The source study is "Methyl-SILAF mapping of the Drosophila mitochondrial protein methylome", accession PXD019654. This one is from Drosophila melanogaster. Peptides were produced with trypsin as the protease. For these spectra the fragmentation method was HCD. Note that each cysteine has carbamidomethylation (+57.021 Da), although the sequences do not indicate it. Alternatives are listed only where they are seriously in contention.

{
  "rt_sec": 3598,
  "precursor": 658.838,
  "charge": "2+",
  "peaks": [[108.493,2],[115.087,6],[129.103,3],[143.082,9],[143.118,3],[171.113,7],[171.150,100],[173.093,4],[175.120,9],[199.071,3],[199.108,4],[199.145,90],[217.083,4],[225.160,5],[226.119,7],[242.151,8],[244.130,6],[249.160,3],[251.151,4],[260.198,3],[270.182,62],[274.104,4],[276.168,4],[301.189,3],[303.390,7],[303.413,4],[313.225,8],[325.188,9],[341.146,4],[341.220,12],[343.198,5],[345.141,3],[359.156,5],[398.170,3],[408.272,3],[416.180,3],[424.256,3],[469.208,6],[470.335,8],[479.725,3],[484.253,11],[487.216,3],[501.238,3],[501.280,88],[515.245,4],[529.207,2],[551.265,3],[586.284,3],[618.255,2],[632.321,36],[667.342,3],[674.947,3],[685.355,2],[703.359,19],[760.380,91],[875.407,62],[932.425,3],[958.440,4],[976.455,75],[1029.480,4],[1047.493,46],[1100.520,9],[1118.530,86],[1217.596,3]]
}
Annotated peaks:
int AA-28 115.087
int AA 143.082
int VA-28 143.118
int VA 171.113
a2 171.150
int AT 173.093
y1 175.120
int TD-18 199.071
b2 199.145
int TD 217.083
int PQ 226.119
int VAA 242.151
int AAT 244.130
b3 270.182
int TDG 274.104
y2 276.168
a4 313.225
b4 341.220
int VAAT 343.198
int ATDG 345.141
int AATD 359.156
b5-18 424.256
y9-18^2 479.725
y4-17 484.253
y4 501.280
y10-18^2 515.245
y5 632.321
b8-18 667.342
b8 685.355
y6 703.359
y7 760.380
y8 875.407
y9-18 958.440
y9 976.455
y10-18 1029.480
y10 1047.493
y11-18 1100.520
y11 1118.530
y12 1217.596
Proposed sequence: VVAATDGAMPQTR
Estimated confidence: very strong, 99%
Modified residues: none | Share of listed intensity explained: 91% | Bond coverage: 11 of 12 | Peptide ends: one end was not made by the enzyme